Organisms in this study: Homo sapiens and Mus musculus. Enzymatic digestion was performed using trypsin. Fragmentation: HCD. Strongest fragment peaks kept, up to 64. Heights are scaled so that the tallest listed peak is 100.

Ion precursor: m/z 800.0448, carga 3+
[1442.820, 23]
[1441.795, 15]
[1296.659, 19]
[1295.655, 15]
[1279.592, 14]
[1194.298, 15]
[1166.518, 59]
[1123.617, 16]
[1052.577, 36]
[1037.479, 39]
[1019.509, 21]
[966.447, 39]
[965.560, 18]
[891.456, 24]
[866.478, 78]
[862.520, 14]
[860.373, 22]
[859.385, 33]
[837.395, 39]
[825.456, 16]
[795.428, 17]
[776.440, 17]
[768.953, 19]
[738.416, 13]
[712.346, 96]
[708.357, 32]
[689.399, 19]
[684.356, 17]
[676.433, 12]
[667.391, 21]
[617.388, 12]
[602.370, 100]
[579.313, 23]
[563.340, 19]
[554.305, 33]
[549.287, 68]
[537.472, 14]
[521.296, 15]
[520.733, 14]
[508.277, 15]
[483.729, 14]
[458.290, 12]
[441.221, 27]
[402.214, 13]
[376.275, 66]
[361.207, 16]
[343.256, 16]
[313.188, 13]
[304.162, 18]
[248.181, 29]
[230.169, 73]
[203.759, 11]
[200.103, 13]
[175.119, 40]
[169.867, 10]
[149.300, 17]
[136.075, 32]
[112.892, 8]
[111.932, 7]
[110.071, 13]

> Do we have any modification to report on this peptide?
Affirmative: a TMT 6/10/11-plex tag on the N-terminus and oxidation on M5.

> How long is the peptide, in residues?
Its length is 19 residues.

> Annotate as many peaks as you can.
- 110.071: Imm-H
- 136.075: Imm-Y
- 175.119: y1
- 230.169: tag ion
- 304.162: y2
- 313.188: int. AQL
- 402.214: b2
- 441.221: y3
- 521.296: a3
- 549.287: b3
- 554.305: y4
- 667.391: y5
- 684.356: a4
- 712.346: b4
- 859.385: b5
- 866.478: y7
- 965.560: y8
- 1052.577: y9
- 1123.617: y10
- 1295.655: y12
- 1296.659: y12 13C

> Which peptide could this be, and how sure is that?
#1 [TMT6plex]-DGFYM[Oxidation]EDGDASVAQLLHER (near certain, 99%)